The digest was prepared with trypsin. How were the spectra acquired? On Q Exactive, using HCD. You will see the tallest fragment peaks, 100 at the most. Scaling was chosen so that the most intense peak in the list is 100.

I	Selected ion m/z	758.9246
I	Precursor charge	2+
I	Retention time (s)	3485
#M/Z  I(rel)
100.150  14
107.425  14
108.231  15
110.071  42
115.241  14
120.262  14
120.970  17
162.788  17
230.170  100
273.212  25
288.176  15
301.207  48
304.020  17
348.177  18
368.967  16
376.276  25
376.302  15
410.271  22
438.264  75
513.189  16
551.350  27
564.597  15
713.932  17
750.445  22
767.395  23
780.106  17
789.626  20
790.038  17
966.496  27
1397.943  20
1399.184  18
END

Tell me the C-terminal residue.
K = lysine.

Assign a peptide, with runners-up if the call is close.
(+229.16)-AHIAQLC(+45.99)EK(+229.16)
Estimated probability: 98%

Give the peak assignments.
imm H 110.071
intact tag 230.170
a1+ 273.212
b1+ 301.207
y1+ 376.276
a2+ 410.271
b2+ 438.264
b3+ 551.350
b5+ 750.445
y4+ 767.395
y6+ 966.496

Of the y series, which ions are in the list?
y1, y4 and y6.

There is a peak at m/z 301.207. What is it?
The peak at m/z 301.207 belongs to b1+, i.e. the first residue (A), charge 1+.

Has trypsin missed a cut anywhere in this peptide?
It has none.